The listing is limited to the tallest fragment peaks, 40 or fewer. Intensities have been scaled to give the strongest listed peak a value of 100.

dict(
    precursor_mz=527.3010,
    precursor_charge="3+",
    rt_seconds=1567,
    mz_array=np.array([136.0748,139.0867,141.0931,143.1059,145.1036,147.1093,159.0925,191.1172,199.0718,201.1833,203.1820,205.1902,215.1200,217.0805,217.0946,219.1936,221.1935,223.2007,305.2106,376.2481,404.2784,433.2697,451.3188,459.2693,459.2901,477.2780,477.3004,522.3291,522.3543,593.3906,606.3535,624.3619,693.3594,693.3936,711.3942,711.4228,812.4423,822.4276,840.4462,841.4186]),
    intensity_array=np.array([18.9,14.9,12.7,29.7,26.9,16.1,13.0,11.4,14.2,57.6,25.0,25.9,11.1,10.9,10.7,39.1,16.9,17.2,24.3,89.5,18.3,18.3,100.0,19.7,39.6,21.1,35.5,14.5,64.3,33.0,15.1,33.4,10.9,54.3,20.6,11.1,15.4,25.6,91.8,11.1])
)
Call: [iTRAQ8plex]-ATFSEFAAK[iTRAQ8plex]
Confidence: 0.99
Also possible: nothing close
Modifications: an iTRAQ 8-plex tag on the N-terminus and an iTRAQ 8-plex tag on K9
Chemical formula: C59[13C]14H114N16[15N]2O20
Precursor mass error: -3.5 ppm
Cleavages seen: 8 of 8
Precursor neutral mass: 1578.881 Da
Order not shown by the fragments: none
Fragment ions:
* 199.0718 = internal SE-H2O
* 217.0805 = internal SE
* 305.2106 = intact tag
* 376.2481 = b1
* 451.3188 = y1
* 459.2901 = b2-H2O
* 477.3004 = b2
* 522.3543 = y2
* 593.3906 = y3
* 606.3535 = b3-H2O
* 624.3619 = b3
* 693.3936 = b4-H2O
* 711.3942 = b4
* 812.4423 = a5
* 822.4276 = b5-H2O
* 840.4462 = b5

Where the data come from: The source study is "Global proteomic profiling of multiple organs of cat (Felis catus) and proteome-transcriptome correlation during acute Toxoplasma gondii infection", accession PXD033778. This sample is of Felis catus origin. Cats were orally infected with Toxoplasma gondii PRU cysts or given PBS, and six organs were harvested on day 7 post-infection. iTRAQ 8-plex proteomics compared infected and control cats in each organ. Sample details: time: 7 days post-infection. Protease used: trypsin. Analysis was carried out on TripleTOF 5600.